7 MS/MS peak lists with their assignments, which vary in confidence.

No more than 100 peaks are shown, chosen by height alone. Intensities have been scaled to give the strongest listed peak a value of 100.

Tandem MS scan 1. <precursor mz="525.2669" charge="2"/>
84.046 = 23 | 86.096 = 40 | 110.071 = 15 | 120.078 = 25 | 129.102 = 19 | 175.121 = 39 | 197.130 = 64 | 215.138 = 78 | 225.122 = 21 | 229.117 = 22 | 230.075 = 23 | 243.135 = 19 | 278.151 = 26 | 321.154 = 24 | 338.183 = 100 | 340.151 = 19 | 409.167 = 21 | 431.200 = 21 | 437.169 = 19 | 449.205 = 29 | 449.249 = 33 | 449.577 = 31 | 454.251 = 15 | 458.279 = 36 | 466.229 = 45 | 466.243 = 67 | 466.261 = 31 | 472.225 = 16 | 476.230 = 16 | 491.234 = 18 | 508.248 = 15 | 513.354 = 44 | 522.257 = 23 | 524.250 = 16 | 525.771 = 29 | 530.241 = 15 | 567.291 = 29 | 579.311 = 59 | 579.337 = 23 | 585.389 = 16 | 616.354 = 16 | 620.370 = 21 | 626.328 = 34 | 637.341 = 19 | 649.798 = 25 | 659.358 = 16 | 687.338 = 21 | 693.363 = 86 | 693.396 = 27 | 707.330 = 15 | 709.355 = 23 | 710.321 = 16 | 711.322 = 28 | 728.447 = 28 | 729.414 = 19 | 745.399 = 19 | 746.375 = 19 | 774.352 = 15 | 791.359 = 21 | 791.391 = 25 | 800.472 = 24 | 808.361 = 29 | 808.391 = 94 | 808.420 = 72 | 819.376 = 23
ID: unassigned

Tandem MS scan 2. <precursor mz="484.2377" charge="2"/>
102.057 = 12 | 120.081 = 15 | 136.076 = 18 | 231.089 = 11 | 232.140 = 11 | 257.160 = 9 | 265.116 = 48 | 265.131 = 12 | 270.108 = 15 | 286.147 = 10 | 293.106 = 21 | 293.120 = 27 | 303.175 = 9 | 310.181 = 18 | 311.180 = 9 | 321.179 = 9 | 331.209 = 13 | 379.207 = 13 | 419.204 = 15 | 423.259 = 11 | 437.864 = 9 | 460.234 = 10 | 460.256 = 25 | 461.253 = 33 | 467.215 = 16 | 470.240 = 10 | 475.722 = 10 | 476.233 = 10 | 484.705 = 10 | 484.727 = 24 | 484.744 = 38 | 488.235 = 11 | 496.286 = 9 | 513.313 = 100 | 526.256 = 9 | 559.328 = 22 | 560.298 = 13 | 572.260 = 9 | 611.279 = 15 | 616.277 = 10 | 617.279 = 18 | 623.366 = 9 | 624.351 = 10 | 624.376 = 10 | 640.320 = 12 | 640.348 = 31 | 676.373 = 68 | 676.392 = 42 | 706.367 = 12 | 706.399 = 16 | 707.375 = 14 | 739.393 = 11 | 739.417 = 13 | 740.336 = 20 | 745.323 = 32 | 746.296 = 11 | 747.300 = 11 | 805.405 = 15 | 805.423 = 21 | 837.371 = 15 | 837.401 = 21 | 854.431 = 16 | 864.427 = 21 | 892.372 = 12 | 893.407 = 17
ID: TYVGSMPGR
Certainty: less likely
Marked peaks: imm Y (136.076) | y2 (232.140) | b2 (265.116) | y5-H2O++ (265.131) | y4 (460.234) | precursor-NH3++ (475.722)

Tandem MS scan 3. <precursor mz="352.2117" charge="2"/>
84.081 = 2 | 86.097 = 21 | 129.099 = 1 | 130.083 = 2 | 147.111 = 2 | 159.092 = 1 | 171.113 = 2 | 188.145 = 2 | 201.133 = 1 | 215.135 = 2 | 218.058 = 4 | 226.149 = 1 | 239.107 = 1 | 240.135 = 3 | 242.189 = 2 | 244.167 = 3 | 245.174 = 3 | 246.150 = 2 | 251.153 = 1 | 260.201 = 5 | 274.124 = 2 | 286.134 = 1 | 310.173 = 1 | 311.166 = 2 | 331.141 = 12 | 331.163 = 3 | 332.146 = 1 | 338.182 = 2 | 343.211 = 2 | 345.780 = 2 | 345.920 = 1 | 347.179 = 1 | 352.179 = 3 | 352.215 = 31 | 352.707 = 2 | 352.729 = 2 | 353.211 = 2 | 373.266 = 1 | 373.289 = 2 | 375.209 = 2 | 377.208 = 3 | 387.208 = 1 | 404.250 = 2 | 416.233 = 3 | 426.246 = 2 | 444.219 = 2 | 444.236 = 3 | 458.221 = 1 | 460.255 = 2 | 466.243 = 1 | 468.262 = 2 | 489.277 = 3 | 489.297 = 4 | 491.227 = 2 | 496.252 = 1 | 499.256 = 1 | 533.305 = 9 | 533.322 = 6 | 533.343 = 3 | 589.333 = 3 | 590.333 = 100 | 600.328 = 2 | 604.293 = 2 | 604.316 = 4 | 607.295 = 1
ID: no peptide assigned

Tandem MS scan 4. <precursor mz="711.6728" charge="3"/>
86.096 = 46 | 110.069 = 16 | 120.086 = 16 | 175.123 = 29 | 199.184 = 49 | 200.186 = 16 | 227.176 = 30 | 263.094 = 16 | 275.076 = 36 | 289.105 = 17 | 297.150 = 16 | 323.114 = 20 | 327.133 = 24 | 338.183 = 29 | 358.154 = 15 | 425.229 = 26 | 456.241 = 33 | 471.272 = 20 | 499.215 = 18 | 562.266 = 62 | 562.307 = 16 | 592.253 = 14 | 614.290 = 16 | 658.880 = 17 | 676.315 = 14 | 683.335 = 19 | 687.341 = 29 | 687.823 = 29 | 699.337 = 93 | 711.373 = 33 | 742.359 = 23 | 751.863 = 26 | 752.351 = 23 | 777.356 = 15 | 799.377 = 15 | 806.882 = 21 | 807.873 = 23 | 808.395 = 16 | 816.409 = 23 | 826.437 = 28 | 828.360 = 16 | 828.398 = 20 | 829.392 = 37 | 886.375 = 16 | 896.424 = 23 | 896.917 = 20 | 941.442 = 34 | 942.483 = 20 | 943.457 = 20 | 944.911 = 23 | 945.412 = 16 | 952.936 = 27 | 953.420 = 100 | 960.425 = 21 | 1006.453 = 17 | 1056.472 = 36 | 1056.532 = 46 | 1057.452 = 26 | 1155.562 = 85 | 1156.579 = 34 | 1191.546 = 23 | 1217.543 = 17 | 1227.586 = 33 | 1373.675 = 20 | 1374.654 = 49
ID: no reliable match

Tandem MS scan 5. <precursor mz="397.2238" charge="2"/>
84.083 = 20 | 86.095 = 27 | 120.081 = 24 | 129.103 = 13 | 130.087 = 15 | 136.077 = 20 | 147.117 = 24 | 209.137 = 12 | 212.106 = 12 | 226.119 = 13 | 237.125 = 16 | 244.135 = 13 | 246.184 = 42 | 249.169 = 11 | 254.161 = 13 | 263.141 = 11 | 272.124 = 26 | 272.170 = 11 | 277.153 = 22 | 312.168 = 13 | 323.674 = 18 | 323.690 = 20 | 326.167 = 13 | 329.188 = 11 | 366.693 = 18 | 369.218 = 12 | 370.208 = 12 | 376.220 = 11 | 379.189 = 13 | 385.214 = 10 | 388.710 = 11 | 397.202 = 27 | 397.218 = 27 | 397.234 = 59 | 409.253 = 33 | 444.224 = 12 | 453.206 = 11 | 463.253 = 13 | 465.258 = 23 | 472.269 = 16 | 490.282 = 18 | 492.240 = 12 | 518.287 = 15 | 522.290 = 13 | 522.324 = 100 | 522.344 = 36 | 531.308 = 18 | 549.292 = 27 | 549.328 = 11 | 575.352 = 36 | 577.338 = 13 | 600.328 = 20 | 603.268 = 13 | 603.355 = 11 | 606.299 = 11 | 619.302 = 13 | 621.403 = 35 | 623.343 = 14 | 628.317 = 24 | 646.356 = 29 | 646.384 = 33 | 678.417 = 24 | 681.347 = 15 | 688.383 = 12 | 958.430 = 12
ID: DGVLYVK
Certainty: highly likely
Matched intensity: 30%
Marked peaks: imm K-NH3 (84.083) | imm L/I (86.095) | y1-H2O (129.103) | y1-NH3 (130.087) | imm Y (136.077) | a3 (244.135) | y2 (246.184) | b3 (272.124) | b4 (385.214) | precursor-NH3++ (388.710) | y3 (409.253) | y4 (522.324) | y5 (621.403) | y6 (678.417)

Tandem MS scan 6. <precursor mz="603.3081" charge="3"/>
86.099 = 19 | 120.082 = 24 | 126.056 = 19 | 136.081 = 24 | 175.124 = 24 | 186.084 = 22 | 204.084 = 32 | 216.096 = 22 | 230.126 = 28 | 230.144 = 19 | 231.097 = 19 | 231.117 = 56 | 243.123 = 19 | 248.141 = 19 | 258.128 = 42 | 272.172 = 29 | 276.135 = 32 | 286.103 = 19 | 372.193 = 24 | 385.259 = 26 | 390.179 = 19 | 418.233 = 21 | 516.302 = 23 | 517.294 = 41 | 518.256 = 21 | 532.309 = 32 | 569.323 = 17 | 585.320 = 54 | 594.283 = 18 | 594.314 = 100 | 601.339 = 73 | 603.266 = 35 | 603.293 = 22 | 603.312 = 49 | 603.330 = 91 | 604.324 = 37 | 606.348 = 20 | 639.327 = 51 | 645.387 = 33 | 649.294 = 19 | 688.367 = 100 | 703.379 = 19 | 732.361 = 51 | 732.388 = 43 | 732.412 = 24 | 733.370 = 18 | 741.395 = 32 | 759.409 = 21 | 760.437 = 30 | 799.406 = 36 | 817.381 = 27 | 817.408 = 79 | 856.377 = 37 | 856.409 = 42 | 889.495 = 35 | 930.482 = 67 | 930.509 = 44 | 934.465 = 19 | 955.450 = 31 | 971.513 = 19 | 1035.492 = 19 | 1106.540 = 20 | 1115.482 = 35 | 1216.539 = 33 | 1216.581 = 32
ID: no confident match

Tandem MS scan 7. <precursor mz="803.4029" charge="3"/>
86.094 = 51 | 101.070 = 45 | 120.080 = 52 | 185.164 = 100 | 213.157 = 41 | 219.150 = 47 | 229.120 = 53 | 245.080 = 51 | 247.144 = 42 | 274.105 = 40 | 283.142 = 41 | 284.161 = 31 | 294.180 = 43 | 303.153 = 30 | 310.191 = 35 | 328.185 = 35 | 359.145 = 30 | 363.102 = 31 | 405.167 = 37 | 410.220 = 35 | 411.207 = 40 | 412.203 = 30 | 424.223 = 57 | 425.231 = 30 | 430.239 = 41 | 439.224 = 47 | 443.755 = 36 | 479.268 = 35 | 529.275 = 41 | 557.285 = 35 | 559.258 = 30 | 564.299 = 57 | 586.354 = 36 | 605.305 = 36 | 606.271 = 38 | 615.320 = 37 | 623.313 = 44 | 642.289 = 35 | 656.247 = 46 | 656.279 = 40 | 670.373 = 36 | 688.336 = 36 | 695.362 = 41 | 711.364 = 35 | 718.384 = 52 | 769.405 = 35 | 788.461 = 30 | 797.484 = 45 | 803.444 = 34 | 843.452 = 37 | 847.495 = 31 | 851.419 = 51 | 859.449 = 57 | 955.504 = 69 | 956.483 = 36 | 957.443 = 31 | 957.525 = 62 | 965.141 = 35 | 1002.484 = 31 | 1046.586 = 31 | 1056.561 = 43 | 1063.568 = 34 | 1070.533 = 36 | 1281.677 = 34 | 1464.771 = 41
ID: unassigned

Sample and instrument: The sample material stems from Homo sapiens. Digestion enzyme: trypsin. For these measurements the instrument was TripleTOF 5600.